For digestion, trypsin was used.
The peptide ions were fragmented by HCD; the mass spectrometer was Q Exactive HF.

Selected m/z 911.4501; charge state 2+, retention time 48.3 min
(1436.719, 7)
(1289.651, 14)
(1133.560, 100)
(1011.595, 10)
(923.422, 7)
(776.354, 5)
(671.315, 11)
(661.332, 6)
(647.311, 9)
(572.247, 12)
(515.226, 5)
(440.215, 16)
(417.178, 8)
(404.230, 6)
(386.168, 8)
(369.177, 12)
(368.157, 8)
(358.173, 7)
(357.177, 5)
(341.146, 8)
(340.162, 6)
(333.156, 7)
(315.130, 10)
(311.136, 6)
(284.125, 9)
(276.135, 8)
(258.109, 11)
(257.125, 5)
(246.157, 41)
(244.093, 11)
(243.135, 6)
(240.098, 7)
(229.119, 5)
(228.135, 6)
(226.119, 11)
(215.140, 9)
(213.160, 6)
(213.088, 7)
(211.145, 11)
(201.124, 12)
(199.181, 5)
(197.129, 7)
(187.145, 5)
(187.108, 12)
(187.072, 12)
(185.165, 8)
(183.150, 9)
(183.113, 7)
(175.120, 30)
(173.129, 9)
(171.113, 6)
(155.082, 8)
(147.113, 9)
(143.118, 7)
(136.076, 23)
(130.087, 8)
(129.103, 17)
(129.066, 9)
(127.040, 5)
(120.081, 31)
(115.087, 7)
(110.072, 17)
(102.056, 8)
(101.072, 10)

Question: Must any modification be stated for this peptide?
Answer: Yes, this peptide has deamidation on Q12.

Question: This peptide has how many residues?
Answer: 18 residues long.

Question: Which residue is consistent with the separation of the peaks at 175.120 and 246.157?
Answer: The separation is 71.037, consistent with alanine (A) at residue mass 71.037.

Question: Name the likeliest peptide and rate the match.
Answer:
#1 AGEGAFGVPLFQ(deam)AQSDAR (highly likely)

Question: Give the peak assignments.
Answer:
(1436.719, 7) y13
(1289.651, 14) y12
(1133.560, 100) y10
(1011.595, 10) unassigned
(923.422, 7) y8
(776.354, 5) y7
(671.315, 11) b8-18
(661.332, 6) unassigned
(647.311, 9) y6
(572.247, 12) b7-18
(515.226, 5) b6-18
(440.215, 16) unassigned
(417.178, 8) unassigned
(404.230, 6) unassigned
(386.168, 8) b5
(369.177, 12) unassigned
(368.157, 8) b5-18
(358.173, 7) a5
(357.177, 5) unassigned
(341.146, 8) unassigned
(340.162, 6) unassigned
(333.156, 7) internal GAFG
(315.130, 10) b4
(311.136, 6) unassigned
(284.125, 9) unassigned
(276.135, 8) internal GAF
(258.109, 11) b3
(257.125, 5) unassigned
(246.157, 41) y2
(244.093, 11) internal GEG
(243.135, 6) unassigned
(240.098, 7) b3-18
(229.119, 5) unassigned
(228.135, 6) unassigned
(226.119, 11) unassigned
(215.140, 9) unassigned
(213.160, 6) unassigned
(213.088, 7) unassigned
(211.145, 11) internal PL
(201.124, 12) unassigned
(199.181, 5) unassigned
(197.129, 7) internal VP
(187.145, 5) unassigned
(187.108, 12) unassigned
(187.072, 12) internal GE
(185.165, 8) unassigned
(183.150, 9) internal PL-28
(183.113, 7) unassigned
(175.120, 30) y1
(173.129, 9) unassigned
(171.113, 6) unassigned
(155.082, 8) unassigned
(147.113, 9) unassigned
(143.118, 7) unassigned
(136.076, 23) unassigned
(130.087, 8) unassigned
(129.103, 17) unassigned
(129.066, 9) b2
(127.040, 5) unassigned
(120.081, 31) F immonium
(115.087, 7) unassigned
(110.072, 17) unassigned
(102.056, 8) E immonium
(101.072, 10) a2

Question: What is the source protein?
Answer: Globulin 1 (LOC123138466, A0A9R1DFE3, Triticum aestivum), residues 57 to 74.

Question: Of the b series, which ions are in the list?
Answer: b2, b3, b4 and b5.